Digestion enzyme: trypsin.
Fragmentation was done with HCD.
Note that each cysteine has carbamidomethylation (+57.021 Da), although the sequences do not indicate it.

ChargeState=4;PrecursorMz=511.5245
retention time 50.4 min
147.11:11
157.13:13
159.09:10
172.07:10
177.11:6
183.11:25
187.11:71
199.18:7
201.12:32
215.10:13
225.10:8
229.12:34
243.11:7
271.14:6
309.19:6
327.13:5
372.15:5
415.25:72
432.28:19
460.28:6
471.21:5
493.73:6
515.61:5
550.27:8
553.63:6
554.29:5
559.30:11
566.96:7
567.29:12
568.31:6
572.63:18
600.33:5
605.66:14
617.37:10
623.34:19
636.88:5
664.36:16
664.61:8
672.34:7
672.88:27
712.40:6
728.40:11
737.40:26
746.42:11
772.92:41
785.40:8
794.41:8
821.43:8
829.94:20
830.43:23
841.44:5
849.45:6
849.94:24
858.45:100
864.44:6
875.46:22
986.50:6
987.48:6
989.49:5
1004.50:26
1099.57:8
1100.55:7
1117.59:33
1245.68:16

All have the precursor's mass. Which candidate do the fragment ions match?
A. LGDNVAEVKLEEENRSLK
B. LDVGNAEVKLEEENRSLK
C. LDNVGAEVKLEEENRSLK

LDVGNAEVKLEEENRSLK, labeled B.

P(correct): 0.99
Peak identities: y15++ at 858.45, int. DV-CO at 187.11, y13++ at 772.92, b2+ at 229.12, y9+ at 1117.59, a2+ at 201.12, y11++ at 672.88, y12++ at 737.40, y8+ at 1004.50, y15-NH3++ at 849.94, y7+ at 875.46, y14++ at 829.94, y10++ at 623.34, y15+++ at 572.63, y10+ at 1245.68, y16+++ at 605.66, int. DV at 215.10, y6+ at 746.42, y1+ at 147.11, y9++ at 559.30, y5+ at 617.37, int. GN at 172.07, y14-NH3++ at 821.43, y9-H2O+ at 1099.57, y9-NH3+ at 1100.55, int. GNA at 243.11, int. VGN at 271.14, y8-H2O+ at 986.50, y8-NH3+ at 987.48, y5++ at 309.19, y15-H2O++ at 849.45, y14+++ at 553.63, int. GNAE at 372.15, y13+++ at 515.61